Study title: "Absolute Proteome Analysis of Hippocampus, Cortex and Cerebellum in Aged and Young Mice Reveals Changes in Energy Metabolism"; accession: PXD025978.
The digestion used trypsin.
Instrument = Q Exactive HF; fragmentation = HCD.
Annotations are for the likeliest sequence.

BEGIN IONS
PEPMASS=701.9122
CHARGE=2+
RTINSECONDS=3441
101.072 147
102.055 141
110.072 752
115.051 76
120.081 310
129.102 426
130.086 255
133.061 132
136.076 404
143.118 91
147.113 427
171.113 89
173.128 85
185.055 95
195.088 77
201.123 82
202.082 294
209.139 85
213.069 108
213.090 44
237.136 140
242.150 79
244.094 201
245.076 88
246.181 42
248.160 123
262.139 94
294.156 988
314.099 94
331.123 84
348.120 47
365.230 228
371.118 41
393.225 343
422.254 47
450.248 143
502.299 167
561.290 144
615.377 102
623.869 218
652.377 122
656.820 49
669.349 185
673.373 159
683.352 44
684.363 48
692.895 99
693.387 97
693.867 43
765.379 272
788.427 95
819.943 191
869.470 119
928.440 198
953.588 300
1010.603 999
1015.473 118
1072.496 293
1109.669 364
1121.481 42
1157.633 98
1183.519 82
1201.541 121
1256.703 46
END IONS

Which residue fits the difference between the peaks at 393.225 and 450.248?
The distance between the peaks is 57.023, which fits the residue mass of glycine (G), 57.021.

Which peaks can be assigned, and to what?
147.11: y1
246.18: y2
502.30: y5
615.38: y6
953.59: y9
1010.60: y10
1109.67: y11
623.87: y12++
652.38: y13++
294.16: b3
393.23: b4
450.25: b5
1157.63: b12
1256.70: b13
130.09: y1-NH3
129.10: a2
365.23: a4
422.25: a5
143.12: int. IG-CO
171.11: int. IG
195.09: int. GH
209.14: int. HV-CO
237.14: int. HV
242.15: int. LQ
101.07: Imm-Q
110.07: Imm-H

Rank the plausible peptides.
VGHVGPLQIGQAVK, very high